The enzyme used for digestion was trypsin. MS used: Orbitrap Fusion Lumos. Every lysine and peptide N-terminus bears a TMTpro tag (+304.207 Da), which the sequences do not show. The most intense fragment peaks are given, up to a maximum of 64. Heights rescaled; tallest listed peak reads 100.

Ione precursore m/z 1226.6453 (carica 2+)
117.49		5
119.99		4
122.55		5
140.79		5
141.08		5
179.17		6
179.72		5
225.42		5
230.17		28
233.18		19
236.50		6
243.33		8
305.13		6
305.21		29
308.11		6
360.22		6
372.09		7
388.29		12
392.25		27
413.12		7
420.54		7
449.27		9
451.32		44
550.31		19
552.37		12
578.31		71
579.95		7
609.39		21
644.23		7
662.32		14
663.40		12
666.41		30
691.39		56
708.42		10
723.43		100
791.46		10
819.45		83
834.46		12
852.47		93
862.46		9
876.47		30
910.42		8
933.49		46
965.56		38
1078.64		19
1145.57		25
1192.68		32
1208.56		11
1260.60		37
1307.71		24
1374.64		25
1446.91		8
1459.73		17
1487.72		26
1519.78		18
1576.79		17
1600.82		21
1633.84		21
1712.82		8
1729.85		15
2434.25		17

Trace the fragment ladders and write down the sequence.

The precursor's neutral mass is 2451.276 Da, given m/z 1226.6453 and charge 2+.

y series (read from the C-terminus; start 19.018, water plus a proton):
y1 451.32: +432.30 = K(+304.21)
y2 552.37: +101.05 = T
y3 609.39: +57.02 = G
y4 666.41: +57.02 = G
y5 723.43: +57.02 = G
y6 852.47: +129.04 = E
y7 965.56: +113.09 = L/I
y8 1078.64: +113.08 = L/I
y9 1192.68: +114.04 = N
y10 1307.71: +115.03 = D
y12 1519.78: +212.07 = a gap that fits D + P (order open)
y? 1633.84: +114.06 = possibly N, or G + G
What remains between the final y ion and the whole peptide (MH+)? 818.44 = a gap of unknown composition

b fragments, read from the N-terminus, starting with one proton (1.007):
b1 392.25: +391.24 = S with the terminal +304.21
b2 449.27: +57.02 = G
b3 578.31: +129.04 = E
b4 691.39: +113.08 = L/I
b5 819.45: +128.06 = Q
b6 876.47: +57.02 = G
b7 933.49: +57.02 = G
b9 1145.57: +212.08 = a gap that fits D + P (order open)
b10 1260.60: +115.03 = D
b11 1374.64: +114.04 = N
b12 1487.72: +113.08 = L/I
b13 1600.82: +113.10 = L/I
b14 1729.85: +129.03 = E

From these steps alone: SGELQGG<gap 212.08>DNLLEGGGTK. L stands for leucine or isoleucine, which have the same mass.

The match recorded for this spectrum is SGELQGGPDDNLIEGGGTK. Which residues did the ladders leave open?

PD weighs 212.080, for the gap of 212.08.
Peptide mass: 2451.274 Da (calculated).

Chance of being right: 99%
Matched peaks: 723.43 (y5) | 852.47 (y6) | 819.45 (b5) | 578.31 (b3) | 691.39 (b4) | 933.49 (b7) | 451.32 (y1) | 965.56 (y7) | 1260.60 (b10) | 1192.68 (y9) | 876.47 (b6) | 666.41 (y4) | 305.21 (intact tag) | 392.25 (b1) | 1487.72 (b12) | 1145.57 (b9) | 1374.64 (b11) | 1307.71 (y10) | 1600.82 (b13) | 609.39 (y3) | 1633.84 (y14) | 550.31 (a3) | 1078.64 (y8) | 1519.78 (y12) | 1459.73 (a12) | 1729.85 (b14) | 552.37 (y2) | 663.40 (a4) | 834.46 (y6-18) | 791.46 (a5) | 449.27 (b2) | 1712.82 (b14-17)